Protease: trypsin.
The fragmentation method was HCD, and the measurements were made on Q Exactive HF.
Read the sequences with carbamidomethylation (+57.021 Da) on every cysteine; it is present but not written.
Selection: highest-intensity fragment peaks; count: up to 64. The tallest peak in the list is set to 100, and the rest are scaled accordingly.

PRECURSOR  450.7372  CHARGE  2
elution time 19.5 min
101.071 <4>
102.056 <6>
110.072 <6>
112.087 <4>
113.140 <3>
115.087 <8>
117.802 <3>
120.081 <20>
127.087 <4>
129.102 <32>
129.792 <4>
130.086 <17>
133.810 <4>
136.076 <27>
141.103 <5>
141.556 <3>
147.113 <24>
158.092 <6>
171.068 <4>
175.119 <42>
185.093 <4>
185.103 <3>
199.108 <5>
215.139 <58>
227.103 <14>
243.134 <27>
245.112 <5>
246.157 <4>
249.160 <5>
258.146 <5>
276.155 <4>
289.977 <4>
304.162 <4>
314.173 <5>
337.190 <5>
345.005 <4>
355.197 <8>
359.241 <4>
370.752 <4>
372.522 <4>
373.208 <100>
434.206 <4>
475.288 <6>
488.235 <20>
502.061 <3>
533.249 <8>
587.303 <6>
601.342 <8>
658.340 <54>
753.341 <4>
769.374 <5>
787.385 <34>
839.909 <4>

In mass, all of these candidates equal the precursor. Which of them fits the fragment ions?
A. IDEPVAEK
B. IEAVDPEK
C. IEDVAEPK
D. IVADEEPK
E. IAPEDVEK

Pick B, IEAVDPEK. Totals of matched b and y ions: 3 for A, 9 for B, 5 for C, 3 for D and 3 for E.

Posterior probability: 99%
Fragment annotation: 102.056 -> imm E, 129.102 -> y1-H2O, 130.086 -> y1-NH3, 147.113 -> y1, 199.108 -> int(PE-CO), 215.139 -> a2, 227.103 -> int(PE), 243.134 -> b2, 258.146 -> y2-H2O, 276.155 -> y2, 314.173 -> b3, 355.197 -> y3-H2O, 373.208 -> y3, 488.235 -> y4, 587.303 -> y5, 658.340 -> y6, 769.374 -> y7-H2O, 787.385 -> y7